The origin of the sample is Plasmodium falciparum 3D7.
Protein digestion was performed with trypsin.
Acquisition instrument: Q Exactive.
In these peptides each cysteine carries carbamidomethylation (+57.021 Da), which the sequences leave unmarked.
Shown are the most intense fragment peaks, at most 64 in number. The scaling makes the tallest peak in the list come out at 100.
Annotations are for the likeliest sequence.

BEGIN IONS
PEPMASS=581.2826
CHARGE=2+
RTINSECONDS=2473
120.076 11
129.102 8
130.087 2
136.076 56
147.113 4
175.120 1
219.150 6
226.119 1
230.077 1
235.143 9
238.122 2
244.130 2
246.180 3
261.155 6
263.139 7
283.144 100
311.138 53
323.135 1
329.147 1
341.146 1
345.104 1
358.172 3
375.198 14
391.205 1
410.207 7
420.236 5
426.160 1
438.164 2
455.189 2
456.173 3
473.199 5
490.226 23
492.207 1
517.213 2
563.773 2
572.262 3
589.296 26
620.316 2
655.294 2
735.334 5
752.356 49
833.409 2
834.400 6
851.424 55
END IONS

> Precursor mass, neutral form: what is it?
Taking the proton mass 1.00728 off the m/z and then multiplying by 2 gives 1160.551 Da.

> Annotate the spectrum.
m/z 283.144: a(2)
m/z 136.076: imm Y
m/z 851.424: y(7)
m/z 311.138: b(2)
m/z 752.356: y(6)
m/z 589.296: y(5)
m/z 490.226: y(4)
m/z 375.198: y(3)
m/z 235.143: int VY-28
m/z 129.102: y(1)-18
m/z 410.207: b(3)
m/z 263.139: int VY
m/z 261.155: y(2)
m/z 834.400: y(7)-17
m/z 473.199: y(4)-17
m/z 735.334: y(6)-17
m/z 147.113: y(1)
m/z 572.262: y(5)-17
m/z 358.172: y(3)-17
m/z 833.409: y(7)-18
m/z 244.130: y(2)-17
m/z 130.087: y(1)-17
m/z 329.147: int VDN
m/z 492.207: int YVDN
m/z 230.077: int DN

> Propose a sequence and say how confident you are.
YFVYVDNNK (99%)

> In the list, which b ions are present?
b2 and b3.

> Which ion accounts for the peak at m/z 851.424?
m/z 851.424: y(7), the last 7 residues (VYVDNNK), charge 1+.

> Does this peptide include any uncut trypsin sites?
No missed cleavages.

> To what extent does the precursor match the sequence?
From the calculated m/z, 581.2824, an error of +0.4 ppm follows.